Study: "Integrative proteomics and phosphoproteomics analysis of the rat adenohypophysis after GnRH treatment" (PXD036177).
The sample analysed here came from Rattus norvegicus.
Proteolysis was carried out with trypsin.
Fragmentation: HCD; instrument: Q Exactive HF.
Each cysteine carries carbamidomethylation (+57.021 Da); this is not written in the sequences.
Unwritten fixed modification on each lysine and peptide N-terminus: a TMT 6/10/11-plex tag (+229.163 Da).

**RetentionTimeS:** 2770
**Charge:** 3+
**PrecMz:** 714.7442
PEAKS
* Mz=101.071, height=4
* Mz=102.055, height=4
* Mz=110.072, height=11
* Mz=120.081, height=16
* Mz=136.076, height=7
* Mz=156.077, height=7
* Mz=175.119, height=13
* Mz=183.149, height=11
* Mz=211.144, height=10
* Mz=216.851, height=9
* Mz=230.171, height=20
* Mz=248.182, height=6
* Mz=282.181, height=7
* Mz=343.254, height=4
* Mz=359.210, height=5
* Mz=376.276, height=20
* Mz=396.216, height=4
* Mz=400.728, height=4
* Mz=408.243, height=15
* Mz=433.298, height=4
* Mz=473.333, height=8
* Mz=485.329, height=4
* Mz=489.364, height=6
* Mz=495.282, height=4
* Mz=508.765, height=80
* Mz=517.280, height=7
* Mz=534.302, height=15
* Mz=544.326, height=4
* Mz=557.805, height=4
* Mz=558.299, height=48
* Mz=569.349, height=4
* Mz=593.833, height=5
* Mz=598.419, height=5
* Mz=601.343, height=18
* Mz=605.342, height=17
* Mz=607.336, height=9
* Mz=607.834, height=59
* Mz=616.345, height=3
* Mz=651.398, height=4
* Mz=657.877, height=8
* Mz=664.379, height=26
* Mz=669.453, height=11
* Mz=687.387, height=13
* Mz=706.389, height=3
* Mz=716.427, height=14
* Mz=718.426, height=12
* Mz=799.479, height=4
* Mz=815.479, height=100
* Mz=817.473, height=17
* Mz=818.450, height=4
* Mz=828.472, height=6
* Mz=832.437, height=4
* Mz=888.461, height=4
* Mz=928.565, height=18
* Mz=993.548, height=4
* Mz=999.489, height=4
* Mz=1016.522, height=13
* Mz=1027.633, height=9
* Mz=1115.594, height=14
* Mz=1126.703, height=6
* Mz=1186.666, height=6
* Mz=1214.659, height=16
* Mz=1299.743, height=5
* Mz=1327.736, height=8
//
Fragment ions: 815.479: y7, 508.765: b7^2, 607.834: b9^2, 558.299: b8^2, 664.379: b10^2, 230.171: tag ion, 928.565: y8, 605.342: y5, 1214.659: b9, 408.243: y7^2, 534.302: y4, 1115.594: b8, 1016.522: b7, 175.119: y1, 718.426: y6, 183.149: internal LP-CO, 211.144: internal LP, 1027.633: y9, 1327.736: b10, 136.076: imm(Y), 282.181: internal PLA, 517.280: y4-NH3, 1126.703: y10, 1186.666: a9, 1299.743: a10, 400.728: b5^2, 102.055: imm(E), 999.489: b7-NH3
Rank 1: VRGEETDVVLPLAPYVR, very high
Modifications: only the fixed ones; Chemical formula: C94[13C]4H161N24[15N]O28; Theoretical neutral mass: 2141.2047 Da; Explained intensity: 68%